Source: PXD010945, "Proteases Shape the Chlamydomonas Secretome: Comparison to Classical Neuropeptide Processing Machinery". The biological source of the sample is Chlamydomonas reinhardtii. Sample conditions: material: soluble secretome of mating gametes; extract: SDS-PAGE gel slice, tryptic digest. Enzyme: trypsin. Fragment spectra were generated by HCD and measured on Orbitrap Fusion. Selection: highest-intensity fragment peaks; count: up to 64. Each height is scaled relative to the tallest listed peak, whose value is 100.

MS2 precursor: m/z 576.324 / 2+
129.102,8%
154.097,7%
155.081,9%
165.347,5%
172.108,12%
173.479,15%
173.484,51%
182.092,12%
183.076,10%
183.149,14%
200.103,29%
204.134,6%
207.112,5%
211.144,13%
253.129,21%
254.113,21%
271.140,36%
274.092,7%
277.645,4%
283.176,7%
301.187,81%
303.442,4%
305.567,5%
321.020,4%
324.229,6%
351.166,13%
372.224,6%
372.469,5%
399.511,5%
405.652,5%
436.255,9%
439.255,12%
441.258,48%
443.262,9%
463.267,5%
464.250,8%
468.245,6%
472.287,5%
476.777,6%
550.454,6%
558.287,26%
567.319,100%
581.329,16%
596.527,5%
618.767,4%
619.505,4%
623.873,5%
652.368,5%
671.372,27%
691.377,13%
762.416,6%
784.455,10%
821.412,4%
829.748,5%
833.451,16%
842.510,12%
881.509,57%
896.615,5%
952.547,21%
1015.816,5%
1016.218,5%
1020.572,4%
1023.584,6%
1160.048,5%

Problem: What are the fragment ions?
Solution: 204.13 [y2 +GK] | 301.19 [y3 +P] | 372.22 [y4 +A] | 443.26 [y5 +A] | 558.29 [y6 +D] | 671.37 [y7 +I] | 784.46 [y8 +L] | 881.51 [y9 +P] | 441.26 [y9++] | 952.55 [y10 +A] | 476.78 [y10++] | 1023.58 [y11 +A] | 200.10 [b2 +QA] | 271.14 [b3 +A] | 129.10 [y1-H2O] | 283.18 [y3-H2O] | 182.09 [b2-H2O] | 183.08 [b2-NH3] | 253.13 [b3-H2O] | 254.11 [b3-NH3] | 351.17 [b4-NH3] | 463.27 [b5-H2O] | 464.25 [b5-NH3] | 691.38 [b7-H2O] | 762.42 [b8-H2O] | 833.45 [b9-H2O] | 172.11 [a2] | 567.32 [p-H2O++] | 155.08 [int PG] | 183.15 [int PL-CO] | 211.14 [int PL] | 324.23 [int PLI] | 439.26 [int PLID] | 581.33 [int PLIDAA]

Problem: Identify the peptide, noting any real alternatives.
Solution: QAAPLIDAAPGK
Probability: 99%

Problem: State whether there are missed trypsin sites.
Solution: No site was missed.